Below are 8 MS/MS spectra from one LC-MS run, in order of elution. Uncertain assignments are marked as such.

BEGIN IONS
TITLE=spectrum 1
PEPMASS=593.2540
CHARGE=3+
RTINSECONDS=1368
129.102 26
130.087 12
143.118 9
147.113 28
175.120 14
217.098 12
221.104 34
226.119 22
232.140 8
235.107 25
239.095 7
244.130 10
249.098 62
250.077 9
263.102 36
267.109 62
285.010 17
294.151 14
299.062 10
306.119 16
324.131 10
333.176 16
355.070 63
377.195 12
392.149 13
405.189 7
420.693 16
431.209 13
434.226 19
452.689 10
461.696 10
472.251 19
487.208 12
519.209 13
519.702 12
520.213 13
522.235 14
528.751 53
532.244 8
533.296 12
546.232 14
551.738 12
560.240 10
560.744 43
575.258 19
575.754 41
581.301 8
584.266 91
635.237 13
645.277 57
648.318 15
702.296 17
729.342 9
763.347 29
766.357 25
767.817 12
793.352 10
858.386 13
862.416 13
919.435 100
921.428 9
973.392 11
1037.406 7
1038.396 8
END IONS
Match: GSVMNPC(+71.04)DHPHGGGEGR
Est. probability: 35%
Alternative assignments: none
Peak assignments:
| m/z | ion |
|---|---|
| 175.12 | y(1) |
| 232.14 | y(2) |
| 532.24 | y(6) |
| 766.36 | y(8) |
| 645.28 | y(12)^2 |
| 702.30 | y(13)^2 |
| 767.82 | y(14)^2 |
| 244.13 | b(3) |
| 226.12 | b(3)-H2O |
| 546.23 | b(10)-H2O^2 |

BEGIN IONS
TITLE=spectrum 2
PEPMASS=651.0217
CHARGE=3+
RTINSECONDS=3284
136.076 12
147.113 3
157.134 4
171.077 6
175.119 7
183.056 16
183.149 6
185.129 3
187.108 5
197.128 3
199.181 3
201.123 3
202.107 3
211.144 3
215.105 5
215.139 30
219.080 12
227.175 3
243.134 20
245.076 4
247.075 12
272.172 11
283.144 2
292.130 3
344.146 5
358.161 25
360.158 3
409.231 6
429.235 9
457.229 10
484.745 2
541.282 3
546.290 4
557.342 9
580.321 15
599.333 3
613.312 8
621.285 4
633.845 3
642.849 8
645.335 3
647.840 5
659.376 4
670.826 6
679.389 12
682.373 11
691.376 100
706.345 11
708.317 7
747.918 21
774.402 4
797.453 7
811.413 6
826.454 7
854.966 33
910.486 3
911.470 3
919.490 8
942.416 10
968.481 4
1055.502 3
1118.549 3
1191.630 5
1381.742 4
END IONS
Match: no peptide assigned

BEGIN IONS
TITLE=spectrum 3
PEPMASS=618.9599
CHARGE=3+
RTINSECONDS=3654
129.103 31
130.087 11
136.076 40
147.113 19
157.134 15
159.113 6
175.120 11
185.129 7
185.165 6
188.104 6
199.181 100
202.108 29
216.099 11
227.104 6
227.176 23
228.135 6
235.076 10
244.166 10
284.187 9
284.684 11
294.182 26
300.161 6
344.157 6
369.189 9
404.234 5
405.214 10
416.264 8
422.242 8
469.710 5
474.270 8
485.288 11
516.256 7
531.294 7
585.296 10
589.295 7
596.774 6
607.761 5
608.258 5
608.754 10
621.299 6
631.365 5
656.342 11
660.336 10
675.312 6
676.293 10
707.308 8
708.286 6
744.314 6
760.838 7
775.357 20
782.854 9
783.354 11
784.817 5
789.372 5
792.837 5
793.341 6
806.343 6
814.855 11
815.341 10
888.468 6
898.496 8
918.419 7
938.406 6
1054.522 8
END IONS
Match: LINTGAAPEYM(+15.99)AYQFK with a sodium ion in place of a proton (+21.982 Da); the site is not settled
Est. probability: 85%
Alternative assignments: none
Peak assignments:
| m/z | ion |
|---|---|
| 147.11 | y(1) |
| 294.18 | y(2) |
| 422.24 | y(3) |
| 585.30 | y(4) |
| 656.34 | y(5) |
| 607.76 | y(9)^2 |
| 707.31 | y(12)^2 |
| 814.86 | y(14)^2 |
| 227.18 | b(2) |
| 129.10 | y(1)-H2O |
| 130.09 | y(1)-NH3 |
| 405.21 | y(3)-NH3 |
| 675.31 | y(12)-CH4SO^2 |
| 782.85 | y(14)-CH4SO^2 |
| 806.34 | y(14)-NH3^2 |
| 199.18 | a(2) |
| 344.16 | internal NTGA |
| 136.08 | immonium Y |
| 608.26 | y(9)^2 isotope |
| 783.35 | y(14)-CH4SO^2 isotope |

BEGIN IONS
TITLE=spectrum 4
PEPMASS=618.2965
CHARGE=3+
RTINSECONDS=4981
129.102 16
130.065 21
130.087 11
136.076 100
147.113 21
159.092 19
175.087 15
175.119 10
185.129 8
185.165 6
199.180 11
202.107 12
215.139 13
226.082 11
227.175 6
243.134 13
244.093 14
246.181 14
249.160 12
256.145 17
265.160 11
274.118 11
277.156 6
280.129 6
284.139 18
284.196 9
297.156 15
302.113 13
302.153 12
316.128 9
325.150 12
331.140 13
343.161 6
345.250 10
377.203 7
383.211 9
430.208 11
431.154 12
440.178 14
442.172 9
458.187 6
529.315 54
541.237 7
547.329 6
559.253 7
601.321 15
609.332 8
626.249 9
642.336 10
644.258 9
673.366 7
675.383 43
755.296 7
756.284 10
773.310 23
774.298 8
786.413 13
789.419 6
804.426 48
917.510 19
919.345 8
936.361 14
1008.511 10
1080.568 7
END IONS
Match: ENVDWEYLEGAW(+15.99)VVK
Est. probability: 90%
Alternative assignments: none
Peak assignments:
| m/z | ion |
|---|---|
| 147.11 | y(1) |
| 246.18 | y(2) |
| 345.25 | y(3) |
| 547.33 | y(4) |
| 675.38 | y(6) |
| 804.43 | y(7) |
| 917.51 | y(8) |
| 1080.57 | y(9) |
| 244.09 | b(2) |
| 343.16 | b(3) |
| 458.19 | b(4) |
| 773.31 | b(6) |
| 129.10 | y(1)-H2O |
| 130.09 | y(1)-NH3 |
| 529.32 | y(4)-H2O |
| 786.41 | y(7)-H2O |
| 226.08 | b(2)-H2O |
| 325.15 | b(3)-H2O |
| 440.18 | b(4)-H2O |
| 755.30 | b(6)-H2O |
| 756.28 | b(6)-NH3 |
| 919.35 | b(7)-NH3 |
| 215.14 | internal LE-CO |
| 243.13 | internal LE |
| 249.16 | internal YL-CO |
| 274.12 | internal AW(+15.99) |
| 277.16 | internal YL |
| 302.11 | internal DW |
| 316.13 | internal WE |
| 331.14 | internal GAW(+15.99) |
| 430.21 | internal GAW(+15.99)V |
| 431.15 | internal DWE |
| 136.08 | immonium Y |
| 159.09 | immonium W |

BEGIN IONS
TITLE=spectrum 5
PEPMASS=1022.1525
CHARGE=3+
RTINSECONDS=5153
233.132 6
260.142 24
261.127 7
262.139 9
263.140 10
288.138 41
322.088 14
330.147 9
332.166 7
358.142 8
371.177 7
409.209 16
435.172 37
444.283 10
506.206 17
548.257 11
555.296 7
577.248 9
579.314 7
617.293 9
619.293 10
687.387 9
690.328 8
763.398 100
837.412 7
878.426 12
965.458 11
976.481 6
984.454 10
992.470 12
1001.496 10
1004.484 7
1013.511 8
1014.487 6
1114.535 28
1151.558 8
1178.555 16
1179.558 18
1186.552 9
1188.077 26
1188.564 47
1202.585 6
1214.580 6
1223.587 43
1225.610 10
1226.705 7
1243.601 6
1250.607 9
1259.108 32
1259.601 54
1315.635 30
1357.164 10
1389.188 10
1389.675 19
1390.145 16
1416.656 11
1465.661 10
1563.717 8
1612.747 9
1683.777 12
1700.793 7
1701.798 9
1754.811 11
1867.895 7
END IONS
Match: IC(+71.04)M(+15.99)LAAFGQITQHFTHWNDPSGIFDK
Est. probability: 75%
Alternative assignments: none
Peak assignments:
| m/z | ion |
|---|---|
| 262.14 | y(2) |
| 409.21 | y(3) |
| 579.31 | y(5) |
| 763.40 | y(7) |
| 878.43 | y(8) |
| 992.47 | y(9) |
| 1178.56 | y(10) |
| 1416.66 | y(12) |
| 1563.72 | y(13) |
| 1700.79 | y(14) |
| 965.46 | y(16)^2 |
| 1114.54 | y(19)^2 |
| 1188.08 | y(20)^2 |
| 1223.59 | y(21)^2 |
| 1259.11 | y(22)^2 |
| 1315.64 | y(23)^2 |
| 1389.19 | y(24)^2 |
| 984.45 | y(25)^3 |
| 288.14 | b(2) |
| 435.17 | b(3) |
| 548.26 | b(4) |
| 619.29 | b(5) |
| 690.33 | b(6) |
| 837.41 | b(7) |
| 1683.78 | y(14)-NH3 |
| 1179.56 | y(20)-NH3^2 |
| 1214.58 | y(21)-H2O^2 |
| 1250.61 | y(22)-NH3^2 |
| 1357.16 | y(24)-CH4SO^2 |
| 371.18 | b(3)-CH4SO |
| 555.30 | b(5)-CH4SO |
| 1004.48 | b(9)-H2O |
| 260.14 | a(2) |
| 233.13 | internal M(+15.99)L-CO |
| 261.13 | internal M(+15.99)L |
| 322.09 | internal C(+71.04)M(+15.99) |
| 332.17 | internal M(+15.99)LA |
| 617.29 | internal PSGIFD |
| 1259.60 | y(22)^2 isotope |
| 1701.80 | y(14) isotope |

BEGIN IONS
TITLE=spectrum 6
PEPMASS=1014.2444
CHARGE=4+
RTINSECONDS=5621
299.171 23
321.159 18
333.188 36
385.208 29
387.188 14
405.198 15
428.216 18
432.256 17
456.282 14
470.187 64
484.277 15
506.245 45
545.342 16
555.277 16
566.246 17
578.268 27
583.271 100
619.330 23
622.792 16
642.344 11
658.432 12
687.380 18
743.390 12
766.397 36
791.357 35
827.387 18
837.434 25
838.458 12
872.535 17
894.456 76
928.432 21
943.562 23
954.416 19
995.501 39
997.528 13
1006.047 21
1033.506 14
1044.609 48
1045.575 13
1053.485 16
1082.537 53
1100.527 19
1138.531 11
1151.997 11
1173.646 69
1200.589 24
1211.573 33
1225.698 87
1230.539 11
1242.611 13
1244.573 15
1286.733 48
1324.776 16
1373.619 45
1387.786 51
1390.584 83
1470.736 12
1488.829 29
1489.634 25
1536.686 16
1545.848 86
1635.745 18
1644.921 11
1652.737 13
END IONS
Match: LGQEVDNAMSAGADIVHFDVMDNHYVPNLTIGPLVC(+71.04)K
Est. probability: 35%
Alternative assignments: none
Peak assignments:
| m/z | ion |
|---|---|
| 321.16 | y(2) |
| 687.38 | y(6) |
| 1225.70 | y(11) |
| 1324.78 | y(12) |
| 299.17 | b(3) |
| 428.22 | b(4) |
| 827.39 | b(8) |
| 1244.57 | b(13) |
| 928.43 | b(18)^2 |

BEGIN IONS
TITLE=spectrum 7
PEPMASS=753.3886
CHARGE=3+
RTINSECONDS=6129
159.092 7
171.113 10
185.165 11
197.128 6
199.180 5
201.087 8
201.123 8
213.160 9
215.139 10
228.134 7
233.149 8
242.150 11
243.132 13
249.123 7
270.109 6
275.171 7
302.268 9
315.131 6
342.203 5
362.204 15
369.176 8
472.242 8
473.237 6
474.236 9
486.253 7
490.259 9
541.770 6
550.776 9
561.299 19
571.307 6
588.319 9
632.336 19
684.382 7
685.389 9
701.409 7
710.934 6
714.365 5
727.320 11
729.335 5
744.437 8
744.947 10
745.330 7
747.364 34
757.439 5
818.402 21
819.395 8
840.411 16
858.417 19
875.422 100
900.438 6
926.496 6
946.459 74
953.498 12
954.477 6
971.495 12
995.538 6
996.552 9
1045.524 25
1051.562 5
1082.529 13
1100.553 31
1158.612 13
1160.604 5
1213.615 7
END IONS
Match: Q(+0.98)ASVTQELLEIVAGADAAQSGAK
Est. probability: 95%
Alternative assignments: none
Peak assignments:
| m/z | ion |
|---|---|
| 275.17 | y(3) |
| 362.20 | y(4) |
| 490.26 | y(5) |
| 561.30 | y(6) |
| 632.34 | y(7) |
| 747.36 | y(8) |
| 818.40 | y(9) |
| 875.42 | y(10) |
| 946.46 | y(11) |
| 1045.52 | y(12) |
| 1158.61 | y(13) |
| 201.09 | b(2) |
| 745.33 | b(7) |
| 858.42 | b(8) |
| 971.50 | b(9) |
| 1100.55 | b(10) |
| 1213.62 | b(11) |
| 201.12 | y(2)-NH3 |
| 473.24 | y(5)-NH3 |
| 270.11 | b(3)-H2O |
| 369.18 | b(4)-H2O |
| 727.32 | b(7)-H2O |
| 840.41 | b(8)-H2O |
| 953.50 | b(9)-H2O |
| 954.48 | b(9)-NH3 |
| 1082.53 | b(10)-H2O |
| 171.11 | internal VA |
| 185.17 | internal IV-CO |
| 213.16 | internal IV |
| 215.14 | internal EL-CO |
| 228.13 | internal VAG |
| 243.13 | internal EL |
| 315.13 | internal AGAD |
| 342.20 | internal EIV |
| 472.24 | internal TQEL |

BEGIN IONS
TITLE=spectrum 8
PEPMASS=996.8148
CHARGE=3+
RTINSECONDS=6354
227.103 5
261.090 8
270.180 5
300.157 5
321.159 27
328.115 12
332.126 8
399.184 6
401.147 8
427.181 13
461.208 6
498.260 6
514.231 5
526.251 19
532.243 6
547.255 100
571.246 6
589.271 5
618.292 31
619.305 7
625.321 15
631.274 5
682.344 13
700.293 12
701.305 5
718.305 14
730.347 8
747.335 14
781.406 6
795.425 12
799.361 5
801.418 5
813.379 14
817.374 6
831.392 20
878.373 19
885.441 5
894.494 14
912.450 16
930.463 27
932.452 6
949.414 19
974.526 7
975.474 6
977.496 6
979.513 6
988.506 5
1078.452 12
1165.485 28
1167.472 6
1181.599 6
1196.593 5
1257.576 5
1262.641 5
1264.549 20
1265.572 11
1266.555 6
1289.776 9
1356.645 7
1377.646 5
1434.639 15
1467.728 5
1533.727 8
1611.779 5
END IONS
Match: SIMEAGELVPDDVVVGIVSEAMEAPEC(+71.04)K
Est. probability: 75%
Alternative assignments: none
Peak assignments:
| m/z | ion |
|---|---|
| 321.16 | y(2) |
| 547.26 | y(4) |
| 618.29 | y(5) |
| 747.34 | y(6) |
| 878.37 | y(7) |
| 949.41 | y(8) |
| 1078.45 | y(9) |
| 1165.49 | y(10) |
| 1264.55 | y(11) |
| 1377.65 | y(12) |
| 1434.64 | y(13) |
| 1533.73 | y(14) |
| 461.21 | b(4) |
| 532.24 | b(5) |
| 589.27 | b(6) |
| 718.31 | b(7) |
| 831.39 | b(8) |
| 930.46 | b(9) |
| 1257.58 | b(12) |
| 1356.65 | b(13) |
| 1611.78 | b(16) |
| 514.23 | b(5)-H2O |
| 571.25 | b(6)-H2O |
| 700.29 | b(7)-H2O |
| 813.38 | b(8)-H2O |
| 912.45 | b(9)-H2O |
| 227.10 | internal PE |
| 261.09 | internal ME |
| 270.18 | internal VGI |
| 300.16 | internal GEL |
| 328.12 | internal PDD |
| 332.13 | internal MEA |
| 401.15 | internal PEC(+71.04) |
| 427.18 | internal VPDD |
| 526.25 | internal PDDVV |
| 625.32 | internal PDDVVV |

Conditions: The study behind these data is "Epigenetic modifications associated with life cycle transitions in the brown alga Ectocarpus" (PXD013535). Taxonomy: Ectocarpus siliculosus. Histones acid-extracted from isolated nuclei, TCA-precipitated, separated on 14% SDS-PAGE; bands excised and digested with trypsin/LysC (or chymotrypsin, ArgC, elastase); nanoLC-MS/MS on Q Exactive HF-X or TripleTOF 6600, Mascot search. The proteins were cleaved with trypsin. Which instrument and fragmentation? Q Exactive HF-X and HCD.